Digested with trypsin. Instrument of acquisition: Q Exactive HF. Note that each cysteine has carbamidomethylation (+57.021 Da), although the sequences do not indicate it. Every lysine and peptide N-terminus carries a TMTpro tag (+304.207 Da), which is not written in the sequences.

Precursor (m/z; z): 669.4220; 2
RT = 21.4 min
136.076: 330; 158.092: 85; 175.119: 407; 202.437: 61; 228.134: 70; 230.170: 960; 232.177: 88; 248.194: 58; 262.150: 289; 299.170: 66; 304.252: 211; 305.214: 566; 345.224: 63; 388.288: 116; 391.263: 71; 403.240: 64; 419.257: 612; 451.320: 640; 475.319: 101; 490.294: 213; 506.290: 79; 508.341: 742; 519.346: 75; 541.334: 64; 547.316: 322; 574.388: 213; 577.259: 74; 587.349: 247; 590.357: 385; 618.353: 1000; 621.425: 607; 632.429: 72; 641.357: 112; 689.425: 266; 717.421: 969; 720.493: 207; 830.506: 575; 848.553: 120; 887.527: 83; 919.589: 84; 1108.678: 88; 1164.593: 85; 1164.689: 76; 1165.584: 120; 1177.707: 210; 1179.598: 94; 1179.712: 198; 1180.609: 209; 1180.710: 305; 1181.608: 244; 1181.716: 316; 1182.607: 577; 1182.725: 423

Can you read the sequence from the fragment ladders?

Precursor at m/z 669.4220 and 2+, hence neutral mass 1336.829 Da.

y series from the C-terminal end, starting value H2O + H+ (19.018):
y1 451.320: +432.302 = K(+304.21)
y2 508.341: +57.021 = G
y3 621.425: +113.084 = L/I
y4 720.493: +99.068 = V
y? 848.553: +128.060 = a gap that fits Q, or A + G (order open)
y? 919.589: +71.036 = A
MH+ minus the last y ion: 418.25 = N with the terminal +304.21

b series read N-terminus first; origin at a proton (1.007):
b1 419.257: +418.250 = N with the terminal +304.21
b2 490.294: +71.037 = A
b3 547.316: +57.022 = G
b4 618.353: +71.037 = A
b5 717.421: +99.068 = V
b6 830.506: +113.085 = L/I
b7 887.527: +57.021 = G
Gap from the last b ion to MH+ - H2O: 432.30 = K(+304.21)

The matched peptide is NAGAVIGK, calculated mass 1336.832 Da. The masses do not tell L from I, so that choice is not read from the ladders.

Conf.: 99%
Peak labels:
y1	451.320
y2	508.341
y3	621.425
y4	720.493
y6	848.553
y7	919.589
b1	419.257
b2	490.294
b3	547.316
b4	618.353
b5	717.421
b6	830.506
b7	887.527
a1	391.263
a4	590.357
a5	689.425
int. GAV	228.134
int. AGAV	299.170
cleaved tag	305.214